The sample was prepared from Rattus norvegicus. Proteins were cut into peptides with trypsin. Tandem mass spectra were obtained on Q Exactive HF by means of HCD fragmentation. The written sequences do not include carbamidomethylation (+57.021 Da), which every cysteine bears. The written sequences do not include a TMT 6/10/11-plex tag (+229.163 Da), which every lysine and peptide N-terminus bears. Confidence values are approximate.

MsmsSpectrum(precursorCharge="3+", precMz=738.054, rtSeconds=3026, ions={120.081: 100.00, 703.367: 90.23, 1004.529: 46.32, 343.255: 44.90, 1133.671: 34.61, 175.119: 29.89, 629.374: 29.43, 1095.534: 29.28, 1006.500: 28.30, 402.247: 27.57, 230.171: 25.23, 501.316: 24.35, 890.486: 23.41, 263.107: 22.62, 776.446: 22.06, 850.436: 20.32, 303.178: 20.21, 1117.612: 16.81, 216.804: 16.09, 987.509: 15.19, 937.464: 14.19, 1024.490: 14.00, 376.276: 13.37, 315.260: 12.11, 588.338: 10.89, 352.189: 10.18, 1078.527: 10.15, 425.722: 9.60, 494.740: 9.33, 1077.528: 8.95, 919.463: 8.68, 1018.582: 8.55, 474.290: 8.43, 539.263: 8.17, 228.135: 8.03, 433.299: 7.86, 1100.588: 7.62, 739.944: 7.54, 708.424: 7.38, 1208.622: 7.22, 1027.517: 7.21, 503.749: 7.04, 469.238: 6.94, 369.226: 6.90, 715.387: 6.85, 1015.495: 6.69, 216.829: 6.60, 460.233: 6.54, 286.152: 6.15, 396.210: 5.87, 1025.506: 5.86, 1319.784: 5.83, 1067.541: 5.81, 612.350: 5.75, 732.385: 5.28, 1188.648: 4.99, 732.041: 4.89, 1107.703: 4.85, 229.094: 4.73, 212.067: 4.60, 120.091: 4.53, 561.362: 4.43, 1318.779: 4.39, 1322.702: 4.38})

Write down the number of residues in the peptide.
A total of 17 residues.

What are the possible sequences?
- LMNDFSSALNNFQVVQR (confidence 0.99)

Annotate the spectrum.
175.119 y1, 303.178 y2, 402.247 y3, 501.316 y4, 629.374 y5, 776.446 y6, 890.486 y7, 1004.529 y8, 1117.612 y9, 1188.648 y10, 343.255 b1, 474.290 b2, 588.338 b3, 703.367 b4, 850.436 b5, 937.464 b6, 1024.490 b7, 1095.534 b8, 1208.622 b9, 286.152 y2-NH3, 612.350 y5-NH3, 987.509 y8-NH3, 1100.588 y9-NH3, 919.463 b6-H2O, 1077.528 b8-H2O, 315.260 a1, 1067.541 a8, 228.135 int. LN, 229.094 int. NN, 120.081 F immonium, 230.171 tag ion, 1078.527 b8-H2O M+1

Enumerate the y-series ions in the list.
y1, y2, y3, y4, y5, y6, y7, y8, y9 and y10.